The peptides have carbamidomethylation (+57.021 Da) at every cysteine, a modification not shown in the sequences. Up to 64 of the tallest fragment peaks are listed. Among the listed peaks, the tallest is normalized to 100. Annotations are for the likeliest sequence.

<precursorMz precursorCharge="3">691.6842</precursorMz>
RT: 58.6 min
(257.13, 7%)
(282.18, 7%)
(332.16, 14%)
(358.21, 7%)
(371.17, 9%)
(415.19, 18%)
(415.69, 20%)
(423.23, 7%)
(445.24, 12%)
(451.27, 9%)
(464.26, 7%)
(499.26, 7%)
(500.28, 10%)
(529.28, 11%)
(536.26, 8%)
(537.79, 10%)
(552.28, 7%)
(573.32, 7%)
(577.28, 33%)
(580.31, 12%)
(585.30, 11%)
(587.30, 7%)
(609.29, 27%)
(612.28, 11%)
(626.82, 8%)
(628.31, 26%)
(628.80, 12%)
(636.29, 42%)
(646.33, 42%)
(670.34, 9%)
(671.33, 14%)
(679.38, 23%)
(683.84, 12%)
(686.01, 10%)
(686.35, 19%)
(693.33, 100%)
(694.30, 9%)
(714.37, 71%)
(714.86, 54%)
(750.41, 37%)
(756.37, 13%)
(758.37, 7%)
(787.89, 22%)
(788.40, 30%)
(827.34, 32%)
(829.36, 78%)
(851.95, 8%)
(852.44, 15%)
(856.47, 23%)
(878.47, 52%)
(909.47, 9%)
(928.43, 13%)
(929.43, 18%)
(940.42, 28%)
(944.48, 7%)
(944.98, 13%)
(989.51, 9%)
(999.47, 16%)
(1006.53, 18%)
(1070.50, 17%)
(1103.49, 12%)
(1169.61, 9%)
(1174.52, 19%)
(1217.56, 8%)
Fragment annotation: y4 577.28, y6 +HD 829.36, y6^2 415.19, y7 +V 928.43, y8 +A 999.47, y9 +A 1070.50, y10 +F 1217.56, y10^2 609.29, y12^2 +PL 714.37, y13^2 +F 787.89, y14^2 +K 851.95, y16^2 +AN 944.48, b3 +GQA 257.13, b4 +N 371.17, b5 +K 499.26, b6 +F 646.33, b8 +PL 856.47, b10^2 +FA 537.79, b11^2 +A 573.32, b6-18 628.31, b10-17^2 529.28, parent-17^3 686.01, int FPL 358.21, parent-17^3 iso1 686.35, y13^2 iso1 788.40, y14^2 iso1 852.44, y16^2 iso1 944.98
Sequences that fit: {"GQANKFPLFAAVHDICER": 0.99}
PTMs: only the fixed ones; Formula: C92H141N27O26S; Error: +2.2 ppm; Matched intensity: 44%; Backbone bonds with an ion: 11 of 17; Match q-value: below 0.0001; Measured neutral mass: 2072.031 Da

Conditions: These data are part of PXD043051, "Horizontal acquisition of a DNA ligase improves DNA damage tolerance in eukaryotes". Biological source: Adineta vaga. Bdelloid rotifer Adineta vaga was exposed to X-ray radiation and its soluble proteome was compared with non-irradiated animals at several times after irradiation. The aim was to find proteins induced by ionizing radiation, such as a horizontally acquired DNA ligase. Experimental condition: material: whole animal soluble protein extract. The protease here was trypsin. The instrument used was timsTOF Pro.